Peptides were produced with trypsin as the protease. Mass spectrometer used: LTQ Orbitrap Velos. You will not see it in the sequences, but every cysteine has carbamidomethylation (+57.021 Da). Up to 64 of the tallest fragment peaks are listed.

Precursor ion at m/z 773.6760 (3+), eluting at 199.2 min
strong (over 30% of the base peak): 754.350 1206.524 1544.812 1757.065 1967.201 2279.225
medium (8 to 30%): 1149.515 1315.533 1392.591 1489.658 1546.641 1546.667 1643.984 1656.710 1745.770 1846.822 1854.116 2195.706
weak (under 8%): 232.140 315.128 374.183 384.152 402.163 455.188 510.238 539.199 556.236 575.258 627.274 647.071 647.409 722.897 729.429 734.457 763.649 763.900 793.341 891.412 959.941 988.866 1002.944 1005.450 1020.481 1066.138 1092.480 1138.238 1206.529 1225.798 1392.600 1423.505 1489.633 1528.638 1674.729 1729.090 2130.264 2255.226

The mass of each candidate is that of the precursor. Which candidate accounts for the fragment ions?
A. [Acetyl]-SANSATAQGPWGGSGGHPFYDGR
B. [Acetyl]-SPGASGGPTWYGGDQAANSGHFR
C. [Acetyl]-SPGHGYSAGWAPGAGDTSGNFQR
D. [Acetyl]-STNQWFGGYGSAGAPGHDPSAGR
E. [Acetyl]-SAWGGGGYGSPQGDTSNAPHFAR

Chosen: A ([Acetyl]-SANSATAQGPWGGSGGHPFYDGR).

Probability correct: 99%
Assigned peaks: 232.140 [y2], 510.238 [y4], 754.350 [y6], 891.412 [y7], 1005.450 [y9], 1092.480 [y10], 1149.515 [y11], 575.258 [y11^2], 1206.529 [y12], 1392.600 [y13], 1489.658 [y14], 1546.667 [y15], 1674.729 [y16], 1745.770 [y17], 1846.822 [y18], 1002.944 [y20^2], 315.128 [b3], 402.163 [b4], 1656.710 [y16-18], 384.152 [b4-18], 455.188 [b5-18], 556.236 [b6-18], 627.274 [b7-18]